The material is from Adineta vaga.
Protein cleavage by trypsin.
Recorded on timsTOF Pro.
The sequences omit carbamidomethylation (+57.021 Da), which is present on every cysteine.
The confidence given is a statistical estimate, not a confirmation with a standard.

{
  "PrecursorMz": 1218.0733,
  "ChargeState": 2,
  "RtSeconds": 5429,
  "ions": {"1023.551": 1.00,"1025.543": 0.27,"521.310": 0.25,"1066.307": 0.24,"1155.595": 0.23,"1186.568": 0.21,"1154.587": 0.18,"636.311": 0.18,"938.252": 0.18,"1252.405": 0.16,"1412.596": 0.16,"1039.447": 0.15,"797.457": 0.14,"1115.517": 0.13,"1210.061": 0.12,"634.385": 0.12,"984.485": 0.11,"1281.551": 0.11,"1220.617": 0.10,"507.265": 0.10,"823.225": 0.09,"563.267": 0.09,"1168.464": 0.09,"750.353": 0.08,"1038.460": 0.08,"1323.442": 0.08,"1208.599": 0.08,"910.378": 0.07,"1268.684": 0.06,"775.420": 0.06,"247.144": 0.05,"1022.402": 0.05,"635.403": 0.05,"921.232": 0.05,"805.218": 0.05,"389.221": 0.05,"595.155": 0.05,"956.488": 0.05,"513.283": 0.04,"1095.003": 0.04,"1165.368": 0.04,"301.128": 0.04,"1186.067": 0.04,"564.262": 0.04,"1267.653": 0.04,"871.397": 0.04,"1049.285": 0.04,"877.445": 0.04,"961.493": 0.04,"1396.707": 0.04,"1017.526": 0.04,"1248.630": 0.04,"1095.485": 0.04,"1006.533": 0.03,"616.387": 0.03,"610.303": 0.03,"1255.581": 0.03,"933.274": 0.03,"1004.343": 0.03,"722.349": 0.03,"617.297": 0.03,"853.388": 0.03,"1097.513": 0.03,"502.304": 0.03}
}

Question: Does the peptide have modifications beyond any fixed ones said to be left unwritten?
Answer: Yes. To be listed: oxidation on M4.

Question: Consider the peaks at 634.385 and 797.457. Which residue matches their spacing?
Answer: The spacing of 163.072 matches tyrosine (Y), whose residue mass is 163.063.

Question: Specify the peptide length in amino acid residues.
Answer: It contains 19 residues.

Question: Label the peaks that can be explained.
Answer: 521.31 [y4], 634.39 [y5], 797.46 [y6], 1023.55 [y8], 1154.59 [y9], 1396.71 [y11], 1038.46 [y16^2+], 1095.00 [y17^2+], 247.14 [b2], 507.27 [b4], 636.31 [b5], 750.35 [b6], 910.38 [b7], 1168.46 [b9], 1281.55 [b10], 1412.60 [b11], 1006.53 [y8-NH3], 1022.40 [b8-NH3], 1186.07 [precursor-CH4SO^2+], 617.30 [internal PEYLN], 1155.60 [y9 13C]

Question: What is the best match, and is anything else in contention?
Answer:
1. VFIM(+15.99)ENCEELMPEYLNFIK [99%]

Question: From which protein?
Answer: Hsp82 (B3G402), residues 362 to 380 (shared; other genes: 9).

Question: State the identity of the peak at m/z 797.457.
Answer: m/z 797.457, ion y6, the last 6 residues (YLNFIK), charge 1+.

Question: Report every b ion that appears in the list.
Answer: b2, b4, b5, b6, b7, b9, b10 and b11.